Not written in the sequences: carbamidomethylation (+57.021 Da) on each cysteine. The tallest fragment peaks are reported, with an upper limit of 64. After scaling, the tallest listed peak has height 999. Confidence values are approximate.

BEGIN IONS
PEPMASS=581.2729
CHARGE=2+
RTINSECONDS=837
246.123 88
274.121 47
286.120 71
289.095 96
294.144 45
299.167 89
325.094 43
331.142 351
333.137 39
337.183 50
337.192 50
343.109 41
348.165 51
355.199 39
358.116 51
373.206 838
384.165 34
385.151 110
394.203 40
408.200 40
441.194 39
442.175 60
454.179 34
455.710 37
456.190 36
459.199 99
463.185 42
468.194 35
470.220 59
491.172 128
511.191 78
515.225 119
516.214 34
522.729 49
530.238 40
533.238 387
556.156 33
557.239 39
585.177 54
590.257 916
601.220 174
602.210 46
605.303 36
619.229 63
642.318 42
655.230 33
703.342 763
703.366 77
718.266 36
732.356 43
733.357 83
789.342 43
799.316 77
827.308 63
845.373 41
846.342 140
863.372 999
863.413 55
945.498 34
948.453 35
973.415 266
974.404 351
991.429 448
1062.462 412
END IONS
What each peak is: internal CL-CO = 246.123 | internal CL = 274.121 | internal QC = 289.095 | b3 = 299.167 | internal CLG = 331.142 | y3-H2O = 355.199 | y3 = 373.206 | b4-H2O = 441.194 | b4-NH3 = 442.175 | b4 = 459.199 | internal CLGC = 491.172 | y4-H2O = 515.225 | y4-NH3 = 516.214 | y9-H2O(2+) = 522.729 | y4 = 533.238 | y5 = 590.257 | y6 = 703.342 | b7 = 789.342 | y7-NH3 = 846.342 | y7 = 863.372 | y8-H2O = 973.415 | y8-NH3 = 974.404 | y8 = 991.429 | y9 = 1062.462
Sequence: VAQCLGCPEK
Confidence: 0.99
Modified residues: only the fixed ones
Molecular formula: C47H80N14O16S2
Monoisotopic mass: 1160.5318 Da
Precursor neutral mass: 1160.531 Da
Residues whose order the peaks leave open: P8-K10

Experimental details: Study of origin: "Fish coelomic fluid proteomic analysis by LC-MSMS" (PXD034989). Whole fluids stacked on NuPAGE gel and in-gel trypsin digested; HPLC fractions digested in solution. nanoLC on Aurora C18 column with 120 min (fluids) or 40 min (fractions) gradient, timsTOF Pro PASEF DDA. Proteins were proteolysed with trypsin. Analysis was carried out on timsTOF Pro.